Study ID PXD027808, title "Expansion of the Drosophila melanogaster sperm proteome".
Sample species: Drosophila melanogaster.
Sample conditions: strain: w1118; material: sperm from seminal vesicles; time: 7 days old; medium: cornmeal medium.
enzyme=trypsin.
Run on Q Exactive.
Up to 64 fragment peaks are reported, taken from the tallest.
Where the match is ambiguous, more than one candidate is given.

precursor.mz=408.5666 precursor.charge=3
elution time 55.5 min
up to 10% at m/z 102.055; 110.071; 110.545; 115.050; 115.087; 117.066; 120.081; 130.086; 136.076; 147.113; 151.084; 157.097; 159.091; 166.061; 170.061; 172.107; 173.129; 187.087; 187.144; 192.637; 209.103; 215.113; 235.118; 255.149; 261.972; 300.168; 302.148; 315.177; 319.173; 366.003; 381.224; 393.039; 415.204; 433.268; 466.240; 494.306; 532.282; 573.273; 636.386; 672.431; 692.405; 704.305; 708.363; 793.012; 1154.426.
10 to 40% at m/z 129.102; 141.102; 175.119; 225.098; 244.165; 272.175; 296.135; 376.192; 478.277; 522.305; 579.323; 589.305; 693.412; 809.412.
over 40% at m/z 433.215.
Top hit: SHALLIGVGGSGR
ID confidence: 99%
Formula: C52H90N18O16 | Error: -0.2 ppm | Share of listed intensity explained: 61% | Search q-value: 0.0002 | Protein: Dynein axonemal heavy chain 7 (Dhc36C, A0A6H2EJG3) | Protein positions: 2323-2335 | Taxon: Drosophila melanogaster | Order taken from the database: S1-H2, S11-G12
Fragment assignments:
y1 175.119
y3 319.173
y4 376.192
y5 433.215
y6 532.282
y7 589.305
b2 225.098
b3 296.135
b5 522.305
b7 692.405
y2-NH3 215.113
y3-NH3 302.148
y3-H2O++ 151.084
y5-H2O 415.204
a5 494.306
internal-GG 115.050
internal-GV-CO 129.102
internal-GV 157.097
internal-HA 209.103
immonium H 110.071